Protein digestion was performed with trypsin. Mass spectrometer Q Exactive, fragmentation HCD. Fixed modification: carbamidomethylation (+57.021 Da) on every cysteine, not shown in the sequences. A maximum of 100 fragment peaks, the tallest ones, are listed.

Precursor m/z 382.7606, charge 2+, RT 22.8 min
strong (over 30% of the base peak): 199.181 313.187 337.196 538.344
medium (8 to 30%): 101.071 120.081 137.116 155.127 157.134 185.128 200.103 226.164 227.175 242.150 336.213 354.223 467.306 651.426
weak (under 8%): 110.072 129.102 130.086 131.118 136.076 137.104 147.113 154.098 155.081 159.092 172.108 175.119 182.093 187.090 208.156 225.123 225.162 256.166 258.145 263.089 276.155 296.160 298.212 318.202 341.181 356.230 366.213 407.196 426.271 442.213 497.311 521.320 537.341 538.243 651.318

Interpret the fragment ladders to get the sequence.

Precursor at m/z 382.7606 and 2+, hence neutral mass 763.507 Da.

y series (read from the C-terminus; start 19.018, water plus a proton):
y1 155.127: +136.109 = K(+8.01)
y2 226.164: +71.037 = A
y3 354.223: +128.059 = Q
y4 467.306: +113.083 = L/I
y5 538.344: +71.038 = A
y6 651.426: +113.082 = L/I
What remains between the final y ion and the whole peptide (MH+)? 113.09 = L/I

Series: b; read from: N-terminus; start: a proton (1.007):
b2 227.175: +226.168 = perhaps L/I + L/I
b3 298.212: +71.037 = A

The match is the peptide LLAIQAK(+8.01). Its calculated mass is 763.505 Da. The steps do not tell L from I, so the letters chosen there are not shown by the ladders.

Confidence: near certain, 99%
Annotated peaks:
m/z 101.07: imm. Q
m/z 137.12: y1-H2O
m/z 155.13: y1
m/z 157.13: internal LA-CO
m/z 172.11: internal QA-CO
m/z 185.13: internal LA
m/z 199.18: a2
m/z 200.10: internal QA
m/z 208.16: y2-H2O
m/z 226.16: y2
m/z 227.18: b2
m/z 242.15: internal IQ
m/z 298.21: b3
m/z 313.19: internal AIQ
m/z 336.21: y3-H2O
m/z 337.20: y3-NH3
m/z 354.22: y3
m/z 426.27: internal LAIQ
m/z 467.31: y4
m/z 521.32: y5-NH3
m/z 538.34: y5
m/z 651.43: y6